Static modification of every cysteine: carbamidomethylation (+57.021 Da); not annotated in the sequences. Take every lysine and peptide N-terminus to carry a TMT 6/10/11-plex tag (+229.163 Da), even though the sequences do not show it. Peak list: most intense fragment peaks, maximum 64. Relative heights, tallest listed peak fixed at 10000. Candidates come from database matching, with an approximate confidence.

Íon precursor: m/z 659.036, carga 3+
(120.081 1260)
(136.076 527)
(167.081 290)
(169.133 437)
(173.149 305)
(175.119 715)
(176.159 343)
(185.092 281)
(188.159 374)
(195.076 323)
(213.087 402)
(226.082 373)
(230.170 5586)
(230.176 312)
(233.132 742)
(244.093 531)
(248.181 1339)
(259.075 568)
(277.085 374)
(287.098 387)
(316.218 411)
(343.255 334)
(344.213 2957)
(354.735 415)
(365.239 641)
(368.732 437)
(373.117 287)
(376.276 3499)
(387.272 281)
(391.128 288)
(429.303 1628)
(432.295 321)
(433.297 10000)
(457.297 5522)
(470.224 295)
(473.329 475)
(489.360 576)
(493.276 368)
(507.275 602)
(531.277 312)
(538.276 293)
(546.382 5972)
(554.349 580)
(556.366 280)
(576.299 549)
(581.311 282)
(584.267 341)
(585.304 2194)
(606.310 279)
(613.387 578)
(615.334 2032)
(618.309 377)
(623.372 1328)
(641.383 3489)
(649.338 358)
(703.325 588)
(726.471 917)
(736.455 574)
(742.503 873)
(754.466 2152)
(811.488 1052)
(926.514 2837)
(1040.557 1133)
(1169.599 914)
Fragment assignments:
y1 376.28
y2 433.30
y3 546.38
b1 344.21
b2 457.30
b3 554.35
b4 641.38
b5 754.47
b6 811.49
b7 926.51
b8 1040.56
b9 1169.60
y5-CH4SO 742.50
b4-H2O 623.37
b5-H2O 736.46
a1 316.22
a2 429.30
a4 613.39
a5 726.47
int. PS-H2O 167.08
int. PS 185.09
int. NE-H2O 226.08
int. NE 244.09
int. EM(+15.99)-H2O 259.08
int. EM(+15.99) 277.09
int. GDN 287.10
int. NEM(+15.99)-H2O 373.12
int. NEM(+15.99) 391.13
int. PSLGD 470.22
int. PSLGDN 584.27
intact tag 230.17
Sequence: NLPSLGDNEM(+15.99)LIGK 99%
Formula: C80[13C]8H149N19[15N]2O27S
Share of listed intensity explained: 75%
Bonds covered: 12 of 13
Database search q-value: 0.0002
From protein: Solute carrier family 7, member 14 (Slc7a14, D3ZSU3)
Precursor neutral mass: 1974.086 Da
Order not shown by the fragments: M10-L11

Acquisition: The origin of the sample is Rattus norvegicus. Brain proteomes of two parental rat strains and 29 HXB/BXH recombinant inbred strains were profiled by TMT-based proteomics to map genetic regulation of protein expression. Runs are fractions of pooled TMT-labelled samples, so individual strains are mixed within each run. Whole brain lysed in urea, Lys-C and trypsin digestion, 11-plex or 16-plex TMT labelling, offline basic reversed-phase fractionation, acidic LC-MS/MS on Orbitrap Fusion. Experimental condition: material: whole brain. The protease used was trypsin. Fragmentation by HCD; spectra measured on Orbitrap Fusion.